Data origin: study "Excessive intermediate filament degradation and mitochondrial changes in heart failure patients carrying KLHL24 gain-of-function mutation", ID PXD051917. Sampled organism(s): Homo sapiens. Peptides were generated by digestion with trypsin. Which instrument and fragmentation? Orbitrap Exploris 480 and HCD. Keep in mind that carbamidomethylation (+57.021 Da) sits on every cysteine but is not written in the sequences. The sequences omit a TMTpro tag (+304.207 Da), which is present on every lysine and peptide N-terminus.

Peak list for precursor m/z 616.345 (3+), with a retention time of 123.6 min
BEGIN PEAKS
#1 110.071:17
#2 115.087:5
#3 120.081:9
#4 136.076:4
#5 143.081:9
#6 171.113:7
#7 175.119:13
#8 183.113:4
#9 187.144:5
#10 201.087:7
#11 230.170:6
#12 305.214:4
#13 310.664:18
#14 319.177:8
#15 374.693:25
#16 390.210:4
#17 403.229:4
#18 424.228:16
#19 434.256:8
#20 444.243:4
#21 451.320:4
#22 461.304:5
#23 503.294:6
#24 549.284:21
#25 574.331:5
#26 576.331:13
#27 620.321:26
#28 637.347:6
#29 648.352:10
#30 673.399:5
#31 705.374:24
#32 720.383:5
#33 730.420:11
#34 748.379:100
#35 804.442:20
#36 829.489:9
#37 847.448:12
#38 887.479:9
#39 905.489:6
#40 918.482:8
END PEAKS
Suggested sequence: EVDVGLAADVGTLQR (probable)
Mods: only the fixed ones
Calculated mass: 1846.0121 Da
Bonds covered: 6 of 14
Protein match: Delta(3,5)-Delta(2,4)-dienoyl-CoA isomerase, mitochondrial (ECH1, Q13011)
Stretches of unproven order: V2-D3, V4-G5, L6-D9, G11-Q14
Assigned peaks:
BEGIN PEAKS
#1 110.071:17 <?>
#2 115.087:5 <?>
#3 120.081:9 <?>
#4 136.076:4 <?>
#5 143.081:9 <?>
#6 171.113:7 <?>
#7 175.119:13 <y1>
#8 183.113:4 <?>
#9 187.144:5 <?>
#10 201.087:7 <?>
#11 230.170:6 <?>
#12 305.214:4 <cleaved tag>
#13 310.664:18 <?>
#14 319.177:8 <?>
#15 374.693:25 <?>
#16 390.210:4 <?>
#17 403.229:4 <?>
#18 424.228:16 <?>
#19 434.256:8 <b1>
#20 444.243:4 <?>
#21 451.320:4 <?>
#22 461.304:5 <?>
#23 503.294:6 <?>
#24 549.284:21 <?>
#25 574.331:5 <y5>
#26 576.331:13 <?>
#27 620.321:26 <?>
#28 637.347:6 <?>
#29 648.352:10 <b3>
#30 673.399:5 <y6>
#31 705.374:24 <?>
#32 720.383:5 <?>
#33 730.420:11 <?>
#34 748.379:100 <?>
#35 804.442:20 <b5>
#36 829.489:9 <?>
#37 847.448:12 <?>
#38 887.479:9 <?>
#39 905.489:6 <?>
#40 918.482:8 <?>
END PEAKS
Probable co-eluting peptide: GVDEVTIVNILTNR, 3+, precursor 616.36. Ions: y3 390.21, b2 461.30, y4 503.29, b3 576.33, b4 705.37, y6 730.42, y7 829.49, b6 905.49